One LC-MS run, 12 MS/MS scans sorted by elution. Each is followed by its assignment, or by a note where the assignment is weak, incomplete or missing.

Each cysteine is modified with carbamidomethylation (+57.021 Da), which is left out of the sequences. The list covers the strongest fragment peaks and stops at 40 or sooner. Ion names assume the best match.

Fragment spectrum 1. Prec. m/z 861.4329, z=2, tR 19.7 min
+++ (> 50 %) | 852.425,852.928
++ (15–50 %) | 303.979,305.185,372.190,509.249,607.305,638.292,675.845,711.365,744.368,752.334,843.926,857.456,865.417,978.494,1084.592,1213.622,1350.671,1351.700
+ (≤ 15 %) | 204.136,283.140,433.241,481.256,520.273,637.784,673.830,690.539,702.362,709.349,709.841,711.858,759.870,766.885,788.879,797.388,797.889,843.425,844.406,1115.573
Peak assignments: y2+ at 204.136, y3+ at 305.185, y5+ at 433.241, y6+ at 520.273, y7+ at 607.305, y8+ at 744.368, y9+ at 857.456, y11+ at 1084.592, y12+ at 1213.622, y13+ at 1350.671, y13++ at 675.845, y14++ at 711.365, b4+ at 372.190, b5+ at 509.249, b6+ at 638.292, b7+ at 752.334, b8+ at 865.417, b9+ at 978.494, b10+ at 1115.573, b13++ at 673.830, b14++ at 709.349, b15++ at 759.870, y14-H2O++ at 702.362, y15-NH3++ at 766.885, b3-H2O+ at 283.140, a5+ at 481.256, parent-H2O++ at 852.425, parent-NH3++ at 852.928
Candidate peptides:
#1 ATQAHENIIHSSGATGK (0.99)
Monoisotopic mass: 1720.8493 Da
Share of listed intensity explained: 82%
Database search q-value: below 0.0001
Taxon: Bos taurus

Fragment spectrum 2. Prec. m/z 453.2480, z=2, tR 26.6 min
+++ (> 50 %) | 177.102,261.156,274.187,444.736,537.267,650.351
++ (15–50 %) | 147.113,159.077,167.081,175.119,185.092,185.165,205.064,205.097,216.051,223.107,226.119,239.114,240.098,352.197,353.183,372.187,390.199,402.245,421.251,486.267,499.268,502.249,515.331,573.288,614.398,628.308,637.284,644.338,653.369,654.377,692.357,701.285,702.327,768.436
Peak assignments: y1+ at 175.119, y3+ at 402.245, y4+ at 515.331, y5+ at 614.398, b2+ at 205.064, parent-CH4SO++ at 421.251, parent-NH3++ at 444.736
Candidate peptides:
#1 M(ox)GSVLVQR (0.99)
Monoisotopic mass: 904.4800 Da
Share of listed intensity explained: 17%
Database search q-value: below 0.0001

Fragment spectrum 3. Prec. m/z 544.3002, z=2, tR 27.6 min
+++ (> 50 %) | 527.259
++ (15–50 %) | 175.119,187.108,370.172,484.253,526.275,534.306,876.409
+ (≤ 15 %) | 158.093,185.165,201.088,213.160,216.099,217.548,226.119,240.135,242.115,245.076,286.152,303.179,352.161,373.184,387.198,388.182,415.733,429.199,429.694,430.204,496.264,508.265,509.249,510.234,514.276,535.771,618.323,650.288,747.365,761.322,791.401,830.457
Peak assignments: y5+ at 534.306, y8+ at 830.457, y8++ at 415.733, b2-H2O+ at 240.135
Candidate peptides:
#1 KEPAQPPAHL (0.55)
#2 anything else (0.45)

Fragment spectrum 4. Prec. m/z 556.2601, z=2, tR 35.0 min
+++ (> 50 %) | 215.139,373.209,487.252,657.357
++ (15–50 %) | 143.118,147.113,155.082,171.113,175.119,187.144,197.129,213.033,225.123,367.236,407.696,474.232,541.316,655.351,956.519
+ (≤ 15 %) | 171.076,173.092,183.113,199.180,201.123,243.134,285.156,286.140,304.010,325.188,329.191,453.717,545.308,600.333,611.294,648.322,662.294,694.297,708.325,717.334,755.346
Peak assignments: y1+ at 175.119, y3+ at 329.191
Candidate peptides:
#1 QEGGPGEQGPR (0.60)
#2 anything else (0.40)

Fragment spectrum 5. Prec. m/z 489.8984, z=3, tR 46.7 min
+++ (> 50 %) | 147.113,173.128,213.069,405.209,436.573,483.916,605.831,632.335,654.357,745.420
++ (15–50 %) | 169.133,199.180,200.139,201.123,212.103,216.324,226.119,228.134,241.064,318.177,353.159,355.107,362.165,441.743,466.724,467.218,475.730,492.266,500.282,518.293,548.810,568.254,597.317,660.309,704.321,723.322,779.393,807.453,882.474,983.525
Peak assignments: y4+ at 500.282, y5+ at 660.309
Candidate peptides:
#1 AWDHAGGLCEVPR (0.60)
#2 anything else (0.40)
Probably mixed in: CPNLTHLNLSGNK/3 at m/z 489.92, with y1+ at 147.113, y3+ at 318.177, y4+ at 405.209, y5+ at 518.293, y6+ at 632.335, b6+ at 723.322, y7+ at 745.420, y8+ at 882.474, y9+ at 983.525

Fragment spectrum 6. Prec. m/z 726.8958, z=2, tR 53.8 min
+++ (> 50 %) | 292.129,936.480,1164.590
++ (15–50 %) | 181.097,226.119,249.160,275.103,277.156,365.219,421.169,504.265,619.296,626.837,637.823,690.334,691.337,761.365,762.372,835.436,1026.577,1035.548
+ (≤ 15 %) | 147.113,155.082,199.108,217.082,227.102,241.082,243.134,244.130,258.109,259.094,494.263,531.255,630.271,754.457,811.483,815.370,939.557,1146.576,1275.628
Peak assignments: y7+ at 754.457, y8+ at 811.483, y11+ at 1026.577, y13++ at 626.837
Candidate peptides:
#1 VTPESGAGPAQGLLR (0.90)
Monoisotopic mass: 1451.7732 Da
Share of listed intensity explained: 10%
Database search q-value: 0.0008
Taxon: Bos taurus

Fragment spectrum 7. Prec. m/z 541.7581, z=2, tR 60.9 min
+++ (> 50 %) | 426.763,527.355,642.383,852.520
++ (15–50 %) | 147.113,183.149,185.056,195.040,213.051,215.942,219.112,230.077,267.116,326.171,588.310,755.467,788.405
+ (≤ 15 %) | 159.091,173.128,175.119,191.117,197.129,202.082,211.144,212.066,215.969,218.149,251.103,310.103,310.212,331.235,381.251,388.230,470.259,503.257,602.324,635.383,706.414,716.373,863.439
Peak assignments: y1+ at 175.119, y3+ at 388.230, y4+ at 503.257, y5+ at 602.324, y6+ at 788.405, a2+ at 267.116, immonium W at 159.091
Candidate peptides:
#1 YMWVDNVR (0.90)
Monoisotopic mass: 1081.5015 Da
Share of listed intensity explained: 12%
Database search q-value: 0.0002
Taxon: Bos taurus
Probably mixed in: DNPLDPVLAK/2 at m/z 541.30, with y1+ at 147.113, y2+ at 218.149, b2+ at 230.077, y3+ at 331.235, y5+ at 527.355, y6+ at 642.383, y7+ at 755.467, y8+ at 852.520

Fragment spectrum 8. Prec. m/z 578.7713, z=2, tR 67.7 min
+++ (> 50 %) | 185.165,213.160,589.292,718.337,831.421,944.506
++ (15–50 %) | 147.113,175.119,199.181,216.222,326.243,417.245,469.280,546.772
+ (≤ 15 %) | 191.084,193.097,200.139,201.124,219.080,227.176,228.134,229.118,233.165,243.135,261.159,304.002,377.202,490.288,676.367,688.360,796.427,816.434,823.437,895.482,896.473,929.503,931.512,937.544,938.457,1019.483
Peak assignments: y1+ at 147.113, y3+ at 377.202, y4+ at 490.288, y5+ at 676.367, y6+ at 823.437, y7+ at 938.457, b2+ at 219.080, a2+ at 191.084, parent-CH4SO++ at 546.772
Candidate peptides:
#1 M(ox)ADFWLTEK (0.90)
Monoisotopic mass: 1155.5270 Da
Share of listed intensity explained: 11%
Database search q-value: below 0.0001

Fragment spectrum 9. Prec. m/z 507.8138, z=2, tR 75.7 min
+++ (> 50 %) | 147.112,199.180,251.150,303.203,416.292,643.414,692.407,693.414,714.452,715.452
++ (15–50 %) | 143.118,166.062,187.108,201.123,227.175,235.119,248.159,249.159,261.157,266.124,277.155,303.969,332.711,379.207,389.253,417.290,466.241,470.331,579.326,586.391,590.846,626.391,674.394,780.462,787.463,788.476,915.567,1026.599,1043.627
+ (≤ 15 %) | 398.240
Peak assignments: y1+ at 147.112, y8+ at 915.567, a2+ at 187.108
Candidate peptides:
#1 VDAKVEIIK (0.60)
#2 LWGIRKNK (0.15)
#3 anything else (0.25)
More than one sequence is compatible with the scan.
Probably mixed in: LLIHQSLAGGIIGVK/3 at m/z 506.98, with b2+ at 227.175, y3+ at 303.203, y6+ at 586.391, y7+ at 643.414, b6+ at 692.407, y8+ at 714.452

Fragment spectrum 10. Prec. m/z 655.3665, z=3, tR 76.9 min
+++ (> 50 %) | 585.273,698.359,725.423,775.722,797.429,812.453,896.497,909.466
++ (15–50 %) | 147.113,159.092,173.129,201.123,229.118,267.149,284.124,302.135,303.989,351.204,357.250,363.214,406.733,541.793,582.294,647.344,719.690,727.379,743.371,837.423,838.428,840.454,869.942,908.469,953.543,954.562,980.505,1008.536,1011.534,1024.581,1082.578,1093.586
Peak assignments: y1+ at 147.113, y3+ at 357.250, y7+ at 725.423, y7++ at 363.214, y8+ at 812.453, y8++ at 406.733, b6+ at 727.379, b7+ at 840.454, b8+ at 953.543, b9+ at 1024.581
Candidate peptides:
#1 VNEIRDILAQSPAAEPLK (0.90)
Monoisotopic mass: 1963.0738 Da
Share of listed intensity explained: 28%
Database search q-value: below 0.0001
Taxon: Bos taurus

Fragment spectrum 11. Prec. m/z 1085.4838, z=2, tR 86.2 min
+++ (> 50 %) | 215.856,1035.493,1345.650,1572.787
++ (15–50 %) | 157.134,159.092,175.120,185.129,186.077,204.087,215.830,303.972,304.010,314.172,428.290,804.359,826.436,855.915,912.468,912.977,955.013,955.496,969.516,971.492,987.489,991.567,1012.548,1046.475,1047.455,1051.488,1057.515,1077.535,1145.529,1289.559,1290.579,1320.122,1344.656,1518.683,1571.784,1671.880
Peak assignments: y11+ at 1289.559, immonium W at 159.092
Candidate peptides:
#1 YFDQVDISNGLDWSMDHK (0.60)
#2 anything else (0.40)

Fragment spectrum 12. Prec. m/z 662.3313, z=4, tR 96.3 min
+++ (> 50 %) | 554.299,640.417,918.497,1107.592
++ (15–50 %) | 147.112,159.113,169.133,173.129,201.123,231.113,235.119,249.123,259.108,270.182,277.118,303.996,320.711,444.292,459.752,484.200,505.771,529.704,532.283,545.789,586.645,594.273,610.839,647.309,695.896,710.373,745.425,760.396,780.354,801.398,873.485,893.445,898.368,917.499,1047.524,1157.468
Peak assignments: y6+ at 532.283, y7+ at 647.309, y8+ at 760.396, y9+ at 873.485, y10++ at 505.771, y11+ at 1107.592, y11++ at 554.299, y12++ at 610.839, y14++ at 695.896, y15++ at 745.425, b7+ at 898.368, b8++ at 529.704, b9+ at 1157.468, y11-NH3++ at 545.789, int(VVA) at 270.182
Candidate peptides:
#1 TCEEHQLCVVAVLPHILDTGAAGR (0.90)
Monoisotopic mass: 2645.3054 Da
Share of listed intensity explained: 40%
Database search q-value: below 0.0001
Taxon: Bos taurus

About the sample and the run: The material is from Bos taurus. Sample details: material: testes parenchyma. The enzyme used for digestion was trypsin. MS/MS on Q Exactive, fragmentation by HCD.